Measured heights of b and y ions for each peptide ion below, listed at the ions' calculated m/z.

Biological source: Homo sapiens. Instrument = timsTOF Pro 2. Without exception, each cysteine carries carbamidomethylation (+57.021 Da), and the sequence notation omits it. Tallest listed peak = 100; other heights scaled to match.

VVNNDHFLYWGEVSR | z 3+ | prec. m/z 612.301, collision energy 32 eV
(547.283, 27) = y5
(679.316, 40) = b6
(704.836, 64) = y11^2+
(733.363, 35) = y6
(818.879, 100) = y13^2+
(826.384, 15) = b7
(896.426, 51) = y7
(939.468, 11) = b8
(1009.510, 42) = y8
(1102.532, 11) = b9
(1156.579, 23) = y9
(1293.637, 35) = y10

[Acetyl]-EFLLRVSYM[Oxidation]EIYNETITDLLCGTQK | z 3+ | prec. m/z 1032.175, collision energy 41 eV
(376.219, 59) = y3
(433.241, 68) = y4
(706.355, 61) = y6
(720.366, 100) = b11^2+
(819.439, 88) = y7
(828.401, 53) = y14^2+
(973.964, 69) = b15^2+
(1030.506, 58) = b16^2+
(1148.598, 84) = y10

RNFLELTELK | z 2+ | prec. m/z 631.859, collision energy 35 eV
(260.197, 68) = y2
(389.239, 41) = y3
(418.220, 56) = b3
(490.287, 35) = y4
(531.304, 68) = b4
(603.371, 85) = y5
(660.346, 100) = b5
(773.430, 46) = b6
(874.478, 29) = b7
(1003.521, 63) = b8
(1116.605, 72) = b9